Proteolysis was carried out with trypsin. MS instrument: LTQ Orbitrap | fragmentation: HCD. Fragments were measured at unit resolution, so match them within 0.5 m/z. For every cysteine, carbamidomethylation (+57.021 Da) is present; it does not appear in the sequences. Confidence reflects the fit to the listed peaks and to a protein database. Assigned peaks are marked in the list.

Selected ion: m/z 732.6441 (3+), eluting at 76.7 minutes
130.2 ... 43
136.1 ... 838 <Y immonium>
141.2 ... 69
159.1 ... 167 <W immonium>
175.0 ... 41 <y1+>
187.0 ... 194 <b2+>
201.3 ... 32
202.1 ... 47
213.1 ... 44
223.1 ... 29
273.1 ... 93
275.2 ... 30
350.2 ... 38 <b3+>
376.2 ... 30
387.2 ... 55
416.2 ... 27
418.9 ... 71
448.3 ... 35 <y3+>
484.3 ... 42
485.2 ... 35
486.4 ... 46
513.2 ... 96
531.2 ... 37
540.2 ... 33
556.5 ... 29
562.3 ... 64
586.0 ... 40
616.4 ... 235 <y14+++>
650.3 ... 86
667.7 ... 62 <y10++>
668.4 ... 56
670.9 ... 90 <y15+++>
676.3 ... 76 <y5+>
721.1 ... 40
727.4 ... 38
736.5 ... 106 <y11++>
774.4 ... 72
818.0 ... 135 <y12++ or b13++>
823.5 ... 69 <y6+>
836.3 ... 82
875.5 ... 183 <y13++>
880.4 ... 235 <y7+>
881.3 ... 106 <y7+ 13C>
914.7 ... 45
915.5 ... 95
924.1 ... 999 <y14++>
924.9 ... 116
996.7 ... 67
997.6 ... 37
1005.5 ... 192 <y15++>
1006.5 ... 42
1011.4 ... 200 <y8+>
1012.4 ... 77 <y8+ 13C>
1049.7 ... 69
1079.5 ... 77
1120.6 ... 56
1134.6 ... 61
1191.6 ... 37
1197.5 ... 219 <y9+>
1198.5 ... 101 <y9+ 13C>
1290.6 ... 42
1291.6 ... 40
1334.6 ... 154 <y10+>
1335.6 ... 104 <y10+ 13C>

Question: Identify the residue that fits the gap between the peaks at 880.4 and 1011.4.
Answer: A difference of 131.0 is observed; it matches methionine (M), residue mass 131.0.

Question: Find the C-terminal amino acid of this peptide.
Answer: Arginine (R).

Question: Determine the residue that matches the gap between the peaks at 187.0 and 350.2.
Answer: The spacing of 163.2 matches tyrosine (Y), whose residue mass is 163.1.

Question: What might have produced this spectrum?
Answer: GEYPDYHHWMGFNNCIR
Est. probability: 0.99